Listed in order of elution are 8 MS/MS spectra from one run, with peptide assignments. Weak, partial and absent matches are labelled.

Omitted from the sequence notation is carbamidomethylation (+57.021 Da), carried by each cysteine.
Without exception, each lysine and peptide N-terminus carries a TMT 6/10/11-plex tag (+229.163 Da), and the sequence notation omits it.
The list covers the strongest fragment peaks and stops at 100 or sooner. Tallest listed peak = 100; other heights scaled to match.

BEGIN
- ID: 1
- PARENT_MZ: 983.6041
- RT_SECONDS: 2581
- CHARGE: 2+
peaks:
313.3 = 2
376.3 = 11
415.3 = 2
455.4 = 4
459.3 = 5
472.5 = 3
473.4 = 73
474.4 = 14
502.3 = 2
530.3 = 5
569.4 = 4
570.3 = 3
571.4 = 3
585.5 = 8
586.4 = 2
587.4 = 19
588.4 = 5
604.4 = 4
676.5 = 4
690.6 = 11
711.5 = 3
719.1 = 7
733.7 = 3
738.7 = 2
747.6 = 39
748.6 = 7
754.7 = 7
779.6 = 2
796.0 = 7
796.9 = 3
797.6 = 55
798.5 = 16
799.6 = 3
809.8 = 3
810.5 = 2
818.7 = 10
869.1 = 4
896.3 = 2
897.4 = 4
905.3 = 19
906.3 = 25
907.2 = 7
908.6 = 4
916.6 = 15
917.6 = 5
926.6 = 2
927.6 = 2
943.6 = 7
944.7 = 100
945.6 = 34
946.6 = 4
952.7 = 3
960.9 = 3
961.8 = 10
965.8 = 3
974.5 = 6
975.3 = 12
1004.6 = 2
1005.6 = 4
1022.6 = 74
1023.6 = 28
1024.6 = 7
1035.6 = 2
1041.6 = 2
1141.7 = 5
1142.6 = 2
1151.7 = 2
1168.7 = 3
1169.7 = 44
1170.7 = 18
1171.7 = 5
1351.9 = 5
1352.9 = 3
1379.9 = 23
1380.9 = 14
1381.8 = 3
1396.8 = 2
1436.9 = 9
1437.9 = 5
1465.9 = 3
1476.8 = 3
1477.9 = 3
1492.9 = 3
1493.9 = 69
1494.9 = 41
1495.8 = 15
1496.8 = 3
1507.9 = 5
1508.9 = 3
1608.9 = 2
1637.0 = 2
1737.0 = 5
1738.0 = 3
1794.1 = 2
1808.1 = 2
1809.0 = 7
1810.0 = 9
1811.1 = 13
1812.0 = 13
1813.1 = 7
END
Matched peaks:
mz,ion
376.3,y_1
473.4,y_2
797.6,y_5
1022.6,y_7
1436.9,y_9
719.1,y_9^2
1507.9,y_10
818.7,y_11^2
459.3,b_2
530.3,b_3
944.7,b_5
1041.6,b_6
1169.7,b_7
1493.9,b_10
747.6,b_10^2
455.4,y_2-H2O
779.6,y_5-H2O
908.6,y_6-NH3
1004.6,y_7-H2O
1005.6,y_7-NH3
926.6,b_5-H2O
1151.7,b_7-H2O
502.3,a_3
916.6,a_5
1141.7,a_7
1351.9,a_9
1465.9,a_10
587.4,y_3 or b_4
690.6,y_8^2 or b_9^2
1379.9,y_8 or b_9
474.4,y_2 isotope
798.5,y_5 isotope
945.6,b_5 isotope
1170.7,b_7 isotope
1437.9,y_9 isotope
1494.9,b_10 isotope
1508.9,y_10 isotope
Ranking:
1. TQAGKPQPLNPK (0.99)
Mass error: -2.2 ppm
Protein match: Beta-crystallin B2 (CRYBB2, P02522)
Organism: Bos taurus
Order not fixed by the main ion series: G4-K5, P8-N10

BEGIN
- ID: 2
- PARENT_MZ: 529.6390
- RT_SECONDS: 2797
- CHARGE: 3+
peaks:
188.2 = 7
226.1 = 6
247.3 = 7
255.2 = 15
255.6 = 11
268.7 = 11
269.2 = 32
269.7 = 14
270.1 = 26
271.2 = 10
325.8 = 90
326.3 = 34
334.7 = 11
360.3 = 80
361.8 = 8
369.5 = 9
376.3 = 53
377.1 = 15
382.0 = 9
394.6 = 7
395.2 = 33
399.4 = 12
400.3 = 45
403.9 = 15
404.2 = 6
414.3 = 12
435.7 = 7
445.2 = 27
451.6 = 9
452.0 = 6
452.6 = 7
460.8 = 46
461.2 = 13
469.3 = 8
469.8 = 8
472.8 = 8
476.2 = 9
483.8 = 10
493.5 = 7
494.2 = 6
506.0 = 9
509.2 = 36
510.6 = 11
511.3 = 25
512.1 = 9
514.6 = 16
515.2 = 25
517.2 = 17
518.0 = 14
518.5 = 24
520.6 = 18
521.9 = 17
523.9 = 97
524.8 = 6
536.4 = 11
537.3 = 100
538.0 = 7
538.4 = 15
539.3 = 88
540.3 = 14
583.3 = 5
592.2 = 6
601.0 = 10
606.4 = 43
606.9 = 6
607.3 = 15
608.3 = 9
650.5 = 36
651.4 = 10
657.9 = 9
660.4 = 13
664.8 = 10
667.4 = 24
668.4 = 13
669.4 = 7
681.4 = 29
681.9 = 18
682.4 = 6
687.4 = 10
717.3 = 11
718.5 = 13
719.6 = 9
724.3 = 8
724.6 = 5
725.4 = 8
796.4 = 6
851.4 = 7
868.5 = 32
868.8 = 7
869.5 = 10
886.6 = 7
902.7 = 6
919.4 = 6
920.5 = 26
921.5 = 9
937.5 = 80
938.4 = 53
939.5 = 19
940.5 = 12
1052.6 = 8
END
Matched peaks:
mz,ion
376.3,y_1
539.3,y_2
667.4,y_3
724.6,y_4
868.5,y_6
937.5,y_7
469.3,y_7^2
400.3,b_2
537.3,b_3
269.2,b_3^2
650.5,b_4
325.8,b_4^2
360.3,b_5^2
403.9,b_6^2
920.5,b_8
460.8,b_8^2
606.4,b_10^2
523.9,parent-H2O^3
377.1,y_1 isotope
540.3,y_2 isotope
651.4,b_4 isotope
668.4,y_3 isotope
921.5,b_8 isotope
938.4,y_7 isotope
Ranking:
1. AVHLS[Dehydrated]SGGQYK (0.85)
Mass error: -1.9 ppm
Protein match: Gamma-crystallin S (CRYGS, P06504)
Organism: Bos taurus
Order not fixed by the main ion series: A1-V2

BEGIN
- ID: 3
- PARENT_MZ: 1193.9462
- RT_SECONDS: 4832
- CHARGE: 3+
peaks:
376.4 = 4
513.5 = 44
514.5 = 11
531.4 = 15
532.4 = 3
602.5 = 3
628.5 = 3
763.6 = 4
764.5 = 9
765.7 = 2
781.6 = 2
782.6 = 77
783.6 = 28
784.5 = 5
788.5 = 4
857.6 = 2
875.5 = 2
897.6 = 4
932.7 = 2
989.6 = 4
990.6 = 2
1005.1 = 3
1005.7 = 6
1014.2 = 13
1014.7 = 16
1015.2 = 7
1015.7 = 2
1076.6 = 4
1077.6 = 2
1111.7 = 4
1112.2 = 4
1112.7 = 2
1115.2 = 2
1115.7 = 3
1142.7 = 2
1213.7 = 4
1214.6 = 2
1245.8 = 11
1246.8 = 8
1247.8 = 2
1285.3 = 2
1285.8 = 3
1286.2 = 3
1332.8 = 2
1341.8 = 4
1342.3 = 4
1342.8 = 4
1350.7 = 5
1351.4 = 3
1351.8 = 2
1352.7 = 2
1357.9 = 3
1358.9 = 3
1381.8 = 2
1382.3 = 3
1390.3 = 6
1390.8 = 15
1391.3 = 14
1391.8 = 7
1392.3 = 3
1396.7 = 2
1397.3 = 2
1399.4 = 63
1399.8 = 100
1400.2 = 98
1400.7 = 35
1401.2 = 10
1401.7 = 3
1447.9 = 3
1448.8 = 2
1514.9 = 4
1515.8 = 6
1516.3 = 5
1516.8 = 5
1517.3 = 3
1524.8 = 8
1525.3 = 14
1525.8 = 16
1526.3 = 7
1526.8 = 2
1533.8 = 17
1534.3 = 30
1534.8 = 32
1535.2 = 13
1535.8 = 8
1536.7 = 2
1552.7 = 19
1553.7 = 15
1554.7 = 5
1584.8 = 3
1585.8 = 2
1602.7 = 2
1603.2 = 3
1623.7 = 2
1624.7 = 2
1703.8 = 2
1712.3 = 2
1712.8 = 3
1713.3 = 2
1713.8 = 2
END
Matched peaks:
mz,ion
376.4,y_1
513.5,y_2
628.5,y_3
782.6,y_5
897.6,y_6
1357.9,y_10
1014.2,y_16^2
1115.2,y_18^2
531.4,b_2
602.5,b_3
788.5,b_4
875.5,b_5
989.6,b_6
1076.6,b_7
1213.7,b_8
1350.7,b_9
1552.7,b_11
1111.7,b_17^2
1285.3,b_20^2
1341.8,b_21^2
1399.4,b_22^2
1533.8,b_25^2
764.5,y_5-H2O
1534.8,b_11-H2O
514.5,y_2 isotope
532.4,b_2 isotope
765.7,y_5-H2O isotope
783.6,y_5 isotope
990.6,b_6 isotope
1077.6,b_7 isotope
1214.6,b_8 isotope
1358.9,y_10 isotope
1553.7,b_11 isotope
Ranking:
1. WDAWSNSHHSDSLLSLRPLHIDGPDHK at M+1 (0.75)
2. WDAWSN[Deamidated]SHHSDSLLSLRPLHIDGPDHK (0.15)
Protein match: Beta-crystallin B3 (CRYBB3, P19141)
Organism: Bos taurus

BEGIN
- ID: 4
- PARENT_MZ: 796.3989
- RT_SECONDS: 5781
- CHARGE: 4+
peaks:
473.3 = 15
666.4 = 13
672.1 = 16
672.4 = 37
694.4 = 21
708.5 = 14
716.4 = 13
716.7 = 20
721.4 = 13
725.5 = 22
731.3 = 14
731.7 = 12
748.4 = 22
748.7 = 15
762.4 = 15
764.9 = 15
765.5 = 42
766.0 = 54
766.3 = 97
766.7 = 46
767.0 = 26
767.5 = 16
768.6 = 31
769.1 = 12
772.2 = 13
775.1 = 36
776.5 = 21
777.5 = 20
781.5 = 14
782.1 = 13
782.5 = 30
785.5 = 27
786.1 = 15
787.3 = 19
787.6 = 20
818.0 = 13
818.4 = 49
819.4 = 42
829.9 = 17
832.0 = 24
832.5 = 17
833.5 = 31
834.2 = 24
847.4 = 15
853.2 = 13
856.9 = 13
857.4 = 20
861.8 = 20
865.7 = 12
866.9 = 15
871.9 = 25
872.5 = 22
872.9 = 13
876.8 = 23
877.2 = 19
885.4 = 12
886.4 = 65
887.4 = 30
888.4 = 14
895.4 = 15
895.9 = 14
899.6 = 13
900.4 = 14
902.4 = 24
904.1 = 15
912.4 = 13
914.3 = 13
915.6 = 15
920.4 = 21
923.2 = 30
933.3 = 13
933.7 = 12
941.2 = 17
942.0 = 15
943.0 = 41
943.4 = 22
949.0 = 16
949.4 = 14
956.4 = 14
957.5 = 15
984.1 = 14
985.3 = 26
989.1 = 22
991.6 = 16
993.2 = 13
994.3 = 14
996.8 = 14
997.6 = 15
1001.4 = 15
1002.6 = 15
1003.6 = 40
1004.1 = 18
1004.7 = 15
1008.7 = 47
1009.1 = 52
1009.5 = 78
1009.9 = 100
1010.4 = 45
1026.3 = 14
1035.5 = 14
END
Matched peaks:
mz,ion
785.5,y_6
886.4,y_7
1001.4,y_8
672.4,y_10^2
866.9,y_13^2
895.4,y_14^2
923.2,y_20^3
694.4,b_4
1035.5,b_7
766.3,b_15^3
887.4,y_7 isotope
Ranking:
1. GEMFVLEKGEYPRWDTWSSSYR at M+1 (0.98)
Protein match: Beta-crystallin B1 (CRYBB1, P07318)
Organism: Bos taurus
Order not fixed by the main ion series: G1-E2, M3-F4, V5-E7, E10-P12, R13-W14, W17-R22

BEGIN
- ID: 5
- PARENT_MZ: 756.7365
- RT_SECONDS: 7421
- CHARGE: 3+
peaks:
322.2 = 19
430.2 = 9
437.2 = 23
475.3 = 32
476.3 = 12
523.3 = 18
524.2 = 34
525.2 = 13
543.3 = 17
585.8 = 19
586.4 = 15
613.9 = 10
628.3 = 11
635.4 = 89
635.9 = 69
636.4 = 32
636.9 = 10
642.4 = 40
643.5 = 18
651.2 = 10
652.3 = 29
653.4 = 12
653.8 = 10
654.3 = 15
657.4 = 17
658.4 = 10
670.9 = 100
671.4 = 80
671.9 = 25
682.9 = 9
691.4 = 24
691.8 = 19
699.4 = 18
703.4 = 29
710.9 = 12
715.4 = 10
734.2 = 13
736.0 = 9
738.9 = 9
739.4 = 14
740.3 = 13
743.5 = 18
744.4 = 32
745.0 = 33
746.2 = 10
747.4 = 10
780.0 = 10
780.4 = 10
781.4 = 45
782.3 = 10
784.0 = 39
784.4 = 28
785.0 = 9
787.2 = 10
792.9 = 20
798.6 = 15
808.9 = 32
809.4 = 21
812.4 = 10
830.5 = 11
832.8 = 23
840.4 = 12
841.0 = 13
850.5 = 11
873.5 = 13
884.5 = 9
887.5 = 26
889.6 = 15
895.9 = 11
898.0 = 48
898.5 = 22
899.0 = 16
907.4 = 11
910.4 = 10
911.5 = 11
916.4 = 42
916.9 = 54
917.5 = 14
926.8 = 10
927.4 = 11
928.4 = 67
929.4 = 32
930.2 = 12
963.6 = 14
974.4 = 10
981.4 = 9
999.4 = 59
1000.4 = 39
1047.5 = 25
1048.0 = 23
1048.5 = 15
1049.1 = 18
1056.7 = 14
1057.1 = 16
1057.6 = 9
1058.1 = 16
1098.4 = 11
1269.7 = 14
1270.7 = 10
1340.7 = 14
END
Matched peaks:
mz,ion
322.2,y_2
523.3,y_4
652.3,y_5
781.4,y_6
928.4,y_7
999.4,y_8
1098.4,y_9
691.4,y_11^2
430.2,b_2
543.3,b_3
642.4,b_4
743.5,b_5
830.5,b_6
887.5,b_7
585.8,b_9^2
1269.7,b_10
635.4,b_10^2
1340.7,b_11
670.9,b_11^2
744.4,b_12^2
808.9,b_13^2
873.5,b_14^2
916.9,b_15^2
1047.5,b_17^2
981.4,y_8-H2O
715.4,a_5
643.5,b_4 isotope
653.4,y_5 isotope
782.3,y_6 isotope
929.4,y_7 isotope
1000.4,y_8 isotope
1270.7,b_10 isotope
Ranking:
1. SIIVTSGPWVAFEQ[Deamidated]SNFR (0.60)
2. SIIVTSGPWVAFEQSN[Deamidated]FR (0.40)
These differ only in where the modification sits.
Protein match: Beta-crystallin B1 (CRYBB1, P07318)
Organism: Bos taurus

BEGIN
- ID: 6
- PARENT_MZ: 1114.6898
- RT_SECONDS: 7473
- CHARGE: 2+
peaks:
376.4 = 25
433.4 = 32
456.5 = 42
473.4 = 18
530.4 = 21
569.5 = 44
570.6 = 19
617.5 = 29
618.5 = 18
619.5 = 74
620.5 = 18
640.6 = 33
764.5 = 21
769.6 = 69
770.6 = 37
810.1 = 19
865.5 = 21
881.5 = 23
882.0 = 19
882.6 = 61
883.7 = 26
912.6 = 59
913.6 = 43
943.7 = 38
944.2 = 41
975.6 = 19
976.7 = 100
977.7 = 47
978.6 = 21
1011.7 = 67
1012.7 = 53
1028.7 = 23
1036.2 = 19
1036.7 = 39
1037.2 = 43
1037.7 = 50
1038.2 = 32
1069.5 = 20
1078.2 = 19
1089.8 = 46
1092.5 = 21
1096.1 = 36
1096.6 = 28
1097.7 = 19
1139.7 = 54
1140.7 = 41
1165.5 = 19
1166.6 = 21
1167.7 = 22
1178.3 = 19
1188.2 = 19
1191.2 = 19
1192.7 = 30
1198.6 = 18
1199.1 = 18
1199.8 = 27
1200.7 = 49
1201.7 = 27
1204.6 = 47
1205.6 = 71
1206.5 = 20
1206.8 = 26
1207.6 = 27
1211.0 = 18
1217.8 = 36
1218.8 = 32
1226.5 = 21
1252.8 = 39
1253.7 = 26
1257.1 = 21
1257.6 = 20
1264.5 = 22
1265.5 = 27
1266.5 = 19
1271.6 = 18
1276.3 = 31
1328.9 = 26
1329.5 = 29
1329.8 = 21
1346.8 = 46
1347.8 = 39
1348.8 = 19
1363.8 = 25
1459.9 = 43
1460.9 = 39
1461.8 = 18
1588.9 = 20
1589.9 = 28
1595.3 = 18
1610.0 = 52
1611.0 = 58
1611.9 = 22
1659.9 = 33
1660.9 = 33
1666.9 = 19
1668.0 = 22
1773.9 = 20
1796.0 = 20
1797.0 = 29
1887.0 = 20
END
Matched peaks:
mz,ion
376.4,y_1
433.4,y_2
619.5,y_4
976.7,y_5
1089.8,y_6
1217.8,y_7
1346.8,y_8
1459.9,y_9
1588.9,y_10
1659.9,y_11
943.7,y_13^2
456.5,b_2
569.5,b_3
640.6,b_4
769.6,b_5
882.6,b_6
1011.7,b_7
1139.7,b_8
1252.8,b_9
1610.0,b_10
1796.0,b_12
1199.8,y_7-H2O
1328.9,y_8-H2O
570.6,b_3 isotope
620.5,y_4 isotope
770.6,b_5 isotope
883.7,b_6 isotope
977.7,y_5 isotope
1012.7,b_7 isotope
1140.7,b_8 isotope
1218.8,y_7 isotope
1253.7,b_9 isotope
1347.8,y_8 isotope
1460.9,y_9 isotope
1611.0,b_10 isotope
1660.9,y_11 isotope
Ranking:
1. ILLAELEQLKGQ[Deamidated]GK (0.75)
2. ILLAELEQ[Deamidated]LKGQGK (0.15)
These differ only in where the modification sits.

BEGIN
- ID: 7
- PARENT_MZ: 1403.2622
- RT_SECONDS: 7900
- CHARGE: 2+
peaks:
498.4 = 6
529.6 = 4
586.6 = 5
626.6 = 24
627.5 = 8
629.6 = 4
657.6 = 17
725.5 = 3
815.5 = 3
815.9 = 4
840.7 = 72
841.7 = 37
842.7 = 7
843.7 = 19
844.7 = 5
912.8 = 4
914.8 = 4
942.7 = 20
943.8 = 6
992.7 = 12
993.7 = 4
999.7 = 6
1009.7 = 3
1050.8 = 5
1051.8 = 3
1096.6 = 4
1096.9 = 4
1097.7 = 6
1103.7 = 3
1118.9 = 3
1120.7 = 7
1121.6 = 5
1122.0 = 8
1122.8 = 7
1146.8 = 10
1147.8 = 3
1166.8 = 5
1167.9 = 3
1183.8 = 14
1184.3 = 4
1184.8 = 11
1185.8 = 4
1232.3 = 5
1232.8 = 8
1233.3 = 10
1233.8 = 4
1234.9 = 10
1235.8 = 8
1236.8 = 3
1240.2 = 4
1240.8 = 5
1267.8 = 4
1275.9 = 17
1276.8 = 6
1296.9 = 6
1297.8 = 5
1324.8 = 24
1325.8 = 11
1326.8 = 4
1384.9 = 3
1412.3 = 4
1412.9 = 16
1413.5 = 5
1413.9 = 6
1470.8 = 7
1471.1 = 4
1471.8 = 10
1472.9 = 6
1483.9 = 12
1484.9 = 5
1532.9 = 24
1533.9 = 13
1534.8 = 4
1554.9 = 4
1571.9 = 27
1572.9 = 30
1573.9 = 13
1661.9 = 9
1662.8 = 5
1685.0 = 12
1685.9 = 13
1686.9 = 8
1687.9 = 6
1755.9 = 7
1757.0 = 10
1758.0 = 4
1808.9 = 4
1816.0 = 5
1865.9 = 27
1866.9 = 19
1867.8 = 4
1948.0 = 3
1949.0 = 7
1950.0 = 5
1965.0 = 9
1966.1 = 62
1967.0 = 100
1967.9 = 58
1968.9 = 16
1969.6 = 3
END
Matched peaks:
mz,ion
912.8,y_9
1009.7,y_10
1096.6,y_11
1183.8,y_12
1296.9,y_13
1470.8,y_15
1571.9,y_16
1685.0,y_17
1755.9,y_18
1966.1,y_20
1232.3,y_25^2
626.6,b_4
725.5,b_5
840.7,b_6
1050.8,b_8
1122.0,b_9
1234.9,b_10
992.7,y_10-NH3
1166.8,y_12-NH3
1554.9,y_16-NH3
1103.7,b_9-H2O
627.5,b_4 isotope
841.7,b_6 isotope
993.7,y_10-NH3 isotope
1051.8,b_8 isotope
1122.8,b_9 isotope
1167.9,y_12-NH3 isotope
1235.8,b_10 isotope
1297.8,y_13 isotope
1572.9,y_16 isotope
1685.9,y_17 isotope
Ranking:
1. IPADVDPLAITSSLSSD[Dehydrated]GVLTVNGPR (0.40)
2. IPADVDPLAITSSLSSDGVLT[Dehydrated]VNGPR (0.25)
3. IPADVDPLAITSSLSS[Dehydrated]DGVLTVNGPR (0.10)
4. IPADVDPLAITSSLS[Dehydrated]SDGVLTVNGPR (0.05)
These differ only in where the modification sits.

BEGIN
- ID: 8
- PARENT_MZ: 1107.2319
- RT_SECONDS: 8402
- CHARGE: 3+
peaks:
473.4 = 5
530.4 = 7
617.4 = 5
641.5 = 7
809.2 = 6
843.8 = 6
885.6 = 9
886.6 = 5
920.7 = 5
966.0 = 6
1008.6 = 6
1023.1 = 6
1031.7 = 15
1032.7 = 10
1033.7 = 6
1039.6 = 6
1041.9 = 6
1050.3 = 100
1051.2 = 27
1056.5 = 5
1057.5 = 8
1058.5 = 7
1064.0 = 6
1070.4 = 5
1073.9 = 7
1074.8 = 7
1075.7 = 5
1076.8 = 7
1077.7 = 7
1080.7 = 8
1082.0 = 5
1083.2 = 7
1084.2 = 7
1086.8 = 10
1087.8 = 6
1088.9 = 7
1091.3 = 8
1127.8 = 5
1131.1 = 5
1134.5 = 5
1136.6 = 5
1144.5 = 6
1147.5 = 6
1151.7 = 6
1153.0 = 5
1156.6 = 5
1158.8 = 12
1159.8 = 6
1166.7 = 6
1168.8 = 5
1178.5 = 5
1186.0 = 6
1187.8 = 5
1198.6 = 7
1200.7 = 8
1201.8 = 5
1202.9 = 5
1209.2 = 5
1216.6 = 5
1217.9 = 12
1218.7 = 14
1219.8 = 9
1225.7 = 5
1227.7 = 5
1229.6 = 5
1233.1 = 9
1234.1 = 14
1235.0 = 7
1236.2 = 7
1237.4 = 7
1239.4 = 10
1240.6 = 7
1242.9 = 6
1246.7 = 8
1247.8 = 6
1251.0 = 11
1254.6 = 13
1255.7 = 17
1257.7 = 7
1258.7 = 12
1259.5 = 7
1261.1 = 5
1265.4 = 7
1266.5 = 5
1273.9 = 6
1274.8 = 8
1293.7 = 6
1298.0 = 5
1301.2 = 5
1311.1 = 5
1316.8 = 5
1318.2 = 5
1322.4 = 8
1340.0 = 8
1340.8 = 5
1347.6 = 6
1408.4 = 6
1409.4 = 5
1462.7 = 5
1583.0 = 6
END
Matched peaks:
mz,ion
641.5,y_4
885.6,y_6
1147.5,y_8
1218.7,y_9
1347.6,y_10
1031.7,y_16^2
1251.0,y_20^2
1057.5,b_7
1144.5,b_8
1257.7,b_9
1086.8,b_17^2
1217.9,b_19^2
1340.0,b_21^2
886.6,y_6 isotope
1219.8,y_9 isotope
Ranking:
1. VDEFVTHSLPFDQINEAFDLMHAGK at M+1 (0.75)
2. VDEFVTHSLPFDQIN[Deamidated]EAFDLMHAGK (0.20)
A deamidated peptide is hard to tell from a heavier isotope of the unmodified one.
Protein match: Alcohol dehydrogenase class-3 (ADH5, Q3ZC42)
Organism: Bos taurus

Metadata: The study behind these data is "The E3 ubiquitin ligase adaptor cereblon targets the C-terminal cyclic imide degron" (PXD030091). Species in the dataset: Homo sapiens and Bos taurus. Conditions of this sample: material: eye lens; extract: tryptic peptides, high-pH reversed-phase fraction; fraction: 4. The digesting enzyme was trypsin. Instrument = Orbitrap Fusion Lumos; fragmentation = CID. The fragment scans are low resolution (about ±0.5 m/z).